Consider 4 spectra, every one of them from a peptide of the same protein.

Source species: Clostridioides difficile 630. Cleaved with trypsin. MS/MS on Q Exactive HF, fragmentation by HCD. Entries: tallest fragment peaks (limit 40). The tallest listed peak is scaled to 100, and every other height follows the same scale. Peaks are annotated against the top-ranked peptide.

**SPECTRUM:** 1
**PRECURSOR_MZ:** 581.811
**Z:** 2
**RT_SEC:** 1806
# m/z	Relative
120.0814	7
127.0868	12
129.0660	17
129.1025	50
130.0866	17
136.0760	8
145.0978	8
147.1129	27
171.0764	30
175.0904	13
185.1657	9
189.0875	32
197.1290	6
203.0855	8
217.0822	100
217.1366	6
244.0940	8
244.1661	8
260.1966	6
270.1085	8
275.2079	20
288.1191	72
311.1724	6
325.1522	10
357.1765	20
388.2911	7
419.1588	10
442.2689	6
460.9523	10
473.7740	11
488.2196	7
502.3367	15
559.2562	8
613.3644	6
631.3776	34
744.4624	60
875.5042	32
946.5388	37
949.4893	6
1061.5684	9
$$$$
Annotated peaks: 147.1129 (y1+), 275.2079 (y2+), 388.2911 (y3+), 502.3367 (y4+), 631.3776 (y5+), 744.4624 (y6+), 875.5042 (y7+), 946.5388 (y8+), 473.7740 (y8++), 1061.5684 (y9+), 217.0822 (b2+), 288.1191 (b3+), 419.1588 (b4+), 129.1025 (y1-H2O+), 130.0866 (y1-NH3+), 613.3644 (y5-H2O+), 270.1085 (b3-H2O+), 189.0875 (a2+), 175.0904 (internal AM-CO), 203.0855 (internal AM), 244.0940 (internal EN), 357.1765 (internal IEN), 488.2196 (internal MIEN)
Rank 1: TDAMIENIKK - 99%

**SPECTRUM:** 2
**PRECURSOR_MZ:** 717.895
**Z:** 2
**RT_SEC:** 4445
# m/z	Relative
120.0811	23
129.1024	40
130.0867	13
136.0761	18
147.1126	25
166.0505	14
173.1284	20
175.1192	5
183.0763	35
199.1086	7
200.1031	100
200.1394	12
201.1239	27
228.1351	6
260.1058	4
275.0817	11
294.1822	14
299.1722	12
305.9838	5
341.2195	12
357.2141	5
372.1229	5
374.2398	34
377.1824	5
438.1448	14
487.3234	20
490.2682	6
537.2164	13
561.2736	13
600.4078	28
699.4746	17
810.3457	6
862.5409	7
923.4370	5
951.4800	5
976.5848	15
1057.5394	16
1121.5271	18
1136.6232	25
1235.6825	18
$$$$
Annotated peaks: 147.1126 (y1+), 374.2398 (y3+), 487.3234 (y4+), 600.4078 (y5+), 699.4746 (y6+), 862.5409 (y7+), 976.5848 (y8+), 1136.6232 (y9+), 1235.6825 (y10+), 200.1031 (b2+), 299.1722 (b3+), 129.1024 (y1-H2O+), 130.0867 (y1-NH3+), 357.2141 (y3-NH3+), 183.0763 (b2-NH3+), 200.1394 (internal QV-CO), 228.1351 (internal QV), 260.1058 (internal VC[Carbamidomethyl]), 275.0817 (internal C[Carbamidomethyl]N), 341.2195 (internal LIN), 377.1824 (internal NYV), 438.1448 (internal C[Carbamidomethyl]NY), 490.2682 (internal NYVL), 537.2164 (internal VC[Carbamidomethyl]NY), 136.0761 (immonium Y)
Rank 1: AQVC[Carbamidomethyl]NYVLINLK - 99%

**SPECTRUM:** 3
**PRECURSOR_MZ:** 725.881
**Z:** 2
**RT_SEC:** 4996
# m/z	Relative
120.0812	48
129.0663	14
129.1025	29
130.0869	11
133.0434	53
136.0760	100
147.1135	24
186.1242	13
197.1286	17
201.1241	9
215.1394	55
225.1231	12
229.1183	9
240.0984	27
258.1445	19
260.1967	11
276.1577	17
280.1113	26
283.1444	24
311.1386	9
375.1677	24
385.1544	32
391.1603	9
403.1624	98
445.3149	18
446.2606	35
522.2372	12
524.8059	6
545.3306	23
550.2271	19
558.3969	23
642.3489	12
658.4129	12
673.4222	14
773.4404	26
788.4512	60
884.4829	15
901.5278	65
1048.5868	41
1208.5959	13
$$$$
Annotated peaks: 147.1135 (y1+), 260.1967 (y2+), 445.3149 (y4+), 558.3969 (y5+), 673.4222 (y6+), 788.4512 (y7+), 901.5278 (y8+), 1048.5868 (y9+), 524.8059 (y9++), 240.0984 (b2+), 403.1624 (b3+), 550.2271 (b4+), 129.1025 (y1-H2O+), 130.0869 (y1-NH3+), 385.1544 (b3-H2O+), 375.1677 (a3+), 522.2372 (a4+), 186.1242 (internal GK), 201.1241 (internal ID-CO), 229.1183 (internal ID), 283.1444 (internal YF-CO), 311.1386 (internal YF), 120.0812 (immonium F), 136.0760 (immonium Y)
Rank 1: [Gln->pyro-Glu]-QQYFIDDIGKLK - 99%
Likely co-fragmented peptide: EIC[Carbamidomethyl]FQDIVGIEK, 2+, precursor 725.86. Ions: 276.1577 (y2+), 446.2606 (y4+), 545.3306 (y5+), 658.4129 (y6+), 773.4404 (y7+), 1208.5959 (y10+)

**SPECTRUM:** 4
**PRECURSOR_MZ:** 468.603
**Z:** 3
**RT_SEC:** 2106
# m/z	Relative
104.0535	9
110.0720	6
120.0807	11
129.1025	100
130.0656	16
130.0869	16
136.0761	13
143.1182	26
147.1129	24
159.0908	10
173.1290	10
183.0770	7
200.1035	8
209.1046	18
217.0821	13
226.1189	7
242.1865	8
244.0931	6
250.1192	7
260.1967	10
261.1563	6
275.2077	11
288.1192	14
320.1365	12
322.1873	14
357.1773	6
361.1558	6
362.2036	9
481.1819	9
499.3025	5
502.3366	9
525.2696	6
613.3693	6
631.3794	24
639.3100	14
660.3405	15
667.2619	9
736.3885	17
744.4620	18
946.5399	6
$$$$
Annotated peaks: 147.1129 (y1+), 275.2077 (y2+), 502.3366 (y4+), 631.3794 (y5+), 744.4620 (y6+), 946.5399 (y8+), 242.1865 (b2+), 660.3405 (b6+), 129.1025 (y1-H2O+), 130.0869 (y1-NH3+), 613.3693 (y5-H2O+), 288.1192 (internal TDA), 357.1773 (internal IEN), 104.0535 (immonium M)
Rank 1: LKTDAMIENIKK - 99%

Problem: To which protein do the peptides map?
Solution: Thiamine biosynthesis protein ThiF (thiF, Q186R2).

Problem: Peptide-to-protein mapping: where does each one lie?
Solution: QQYFIDDIGKLK (129-140), LKTDAMIENIKK (139-150), TDAMIENIKK (141-150), AQVCNYVLINLK (189-200).

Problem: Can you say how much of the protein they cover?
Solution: Coverage = 34/267 residues = 13%.